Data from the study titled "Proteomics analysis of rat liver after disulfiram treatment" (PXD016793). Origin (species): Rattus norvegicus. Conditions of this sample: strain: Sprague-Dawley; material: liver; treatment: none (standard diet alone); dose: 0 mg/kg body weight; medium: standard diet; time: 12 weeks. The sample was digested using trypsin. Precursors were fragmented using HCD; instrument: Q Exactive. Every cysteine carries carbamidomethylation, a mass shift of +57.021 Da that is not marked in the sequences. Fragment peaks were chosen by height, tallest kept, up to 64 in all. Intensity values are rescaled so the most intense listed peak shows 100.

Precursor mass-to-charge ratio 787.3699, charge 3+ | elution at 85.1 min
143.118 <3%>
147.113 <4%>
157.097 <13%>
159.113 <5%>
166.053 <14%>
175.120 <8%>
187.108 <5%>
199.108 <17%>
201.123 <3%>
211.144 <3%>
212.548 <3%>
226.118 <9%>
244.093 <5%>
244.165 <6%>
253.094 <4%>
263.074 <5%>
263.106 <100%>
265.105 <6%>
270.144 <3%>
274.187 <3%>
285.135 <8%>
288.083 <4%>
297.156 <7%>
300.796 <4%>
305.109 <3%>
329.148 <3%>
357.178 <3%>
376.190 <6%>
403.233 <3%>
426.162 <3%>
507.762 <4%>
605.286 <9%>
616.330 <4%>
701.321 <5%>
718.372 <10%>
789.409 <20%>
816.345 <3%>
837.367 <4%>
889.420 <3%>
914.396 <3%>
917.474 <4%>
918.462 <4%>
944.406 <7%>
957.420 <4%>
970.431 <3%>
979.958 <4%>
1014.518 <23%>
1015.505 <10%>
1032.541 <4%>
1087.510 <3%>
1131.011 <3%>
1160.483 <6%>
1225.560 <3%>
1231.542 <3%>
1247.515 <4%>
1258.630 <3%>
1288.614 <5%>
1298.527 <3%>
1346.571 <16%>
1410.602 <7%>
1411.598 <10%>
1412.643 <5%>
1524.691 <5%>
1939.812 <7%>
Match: VSTDGADNRDSLDPQALSDEVR (confidence 99%)
Mods: none
Formula: C94H154N30O41
Monoisotopic mass: 2359.0888 Da
Share of listed intensity explained: 29%
Taxon: Rattus norvegicus
Residues the ladder does not order: T3-L12, S18-D19
Identified fragments:
1014.518 y9
789.409 y7
1346.571 b13
718.372 y6
605.286 y5
175.120 y1
297.156 int. PQA
244.093 int. DGA
159.113 a2
187.108 b2
917.474 y8
507.762 y9^2
970.431 b19-H2O^2
270.144 b3-H2O
403.233 y3
274.187 y2
1087.510 y20^2
1131.011 y21^2
1231.542 b12